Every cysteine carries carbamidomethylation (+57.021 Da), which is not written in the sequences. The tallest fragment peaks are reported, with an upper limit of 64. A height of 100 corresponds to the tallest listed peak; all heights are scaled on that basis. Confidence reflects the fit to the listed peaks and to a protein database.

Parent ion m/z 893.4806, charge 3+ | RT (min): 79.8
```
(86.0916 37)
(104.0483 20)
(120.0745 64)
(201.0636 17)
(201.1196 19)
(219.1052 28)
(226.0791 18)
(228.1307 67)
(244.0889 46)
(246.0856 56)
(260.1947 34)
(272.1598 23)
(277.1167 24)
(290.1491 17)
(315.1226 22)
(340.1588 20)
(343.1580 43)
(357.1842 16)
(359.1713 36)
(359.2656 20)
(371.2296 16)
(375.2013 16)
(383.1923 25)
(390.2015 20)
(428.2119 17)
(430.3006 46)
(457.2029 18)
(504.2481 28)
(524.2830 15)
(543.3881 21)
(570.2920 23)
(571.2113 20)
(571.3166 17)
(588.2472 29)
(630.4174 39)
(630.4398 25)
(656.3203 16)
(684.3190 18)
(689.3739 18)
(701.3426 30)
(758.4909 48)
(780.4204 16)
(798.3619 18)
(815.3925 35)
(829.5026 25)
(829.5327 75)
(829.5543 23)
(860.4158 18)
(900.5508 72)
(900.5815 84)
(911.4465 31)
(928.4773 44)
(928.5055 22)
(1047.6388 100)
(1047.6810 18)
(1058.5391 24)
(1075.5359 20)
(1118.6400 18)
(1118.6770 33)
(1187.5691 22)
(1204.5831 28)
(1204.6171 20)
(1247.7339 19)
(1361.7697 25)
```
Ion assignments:
- y2 +LK, 260.1947
- y3 +V, 359.2656
- y4 +A, 430.3006
- y5 +L, 543.3881
- y6 +S, 630.4174
- y7 +Q, 758.4909
- y8 +A, 829.5026
- y9 +A, 900.5508
- y10 +F, 1047.6388
- y11 +A, 1118.6400
- y12 +E, 1247.7339
- y13 +N, 1361.7697
- b2 +MN, 246.0856
- b3 +L, 359.1713
- b5 +ND, 588.2472
- b6 +I, 701.3426
- b7 +N, 815.3925
- b8 +L, 928.4773
- b9 +F, 1075.5359
- b10 +E, 1204.5831
- y7-NH3++, 371.2296
- b5-NH3, 571.2113
- b6-NH3, 684.3190
- b7-NH3, 798.3619
- b8-NH3, 911.4465
- b9-NH3, 1058.5391
- b10-NH3, 1187.5691
- internal NE-H2O, 226.0791
- internal NL, 228.1307
- internal NE, 244.0889
- internal SLA, 272.1598
- internal FE, 277.1167
- internal AFA, 290.1491
- internal LND, 343.1580
- internal ELN, 357.1842
- internal NLF, 375.2013
- internal LFE, 390.2015
- internal LNEA, 428.2119
- internal NLND, 457.2029
- internal NLFE, 504.2481
Peptide call: MNLNDINLFELNEAFAAQSLAVLK
Assignment confidence: 40%
Alternatives: MNLNDINLFELNEAFAAQSIAVLK, probability 40%; MNINDINLFELNEAFAAQSIAVLK, probability 20%
Precursor neutral mass: 2677.420 Da

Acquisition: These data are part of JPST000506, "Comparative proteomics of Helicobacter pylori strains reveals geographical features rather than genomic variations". Sample details: organism: Helicobacter pylori. The proteins underwent trypsin digestion.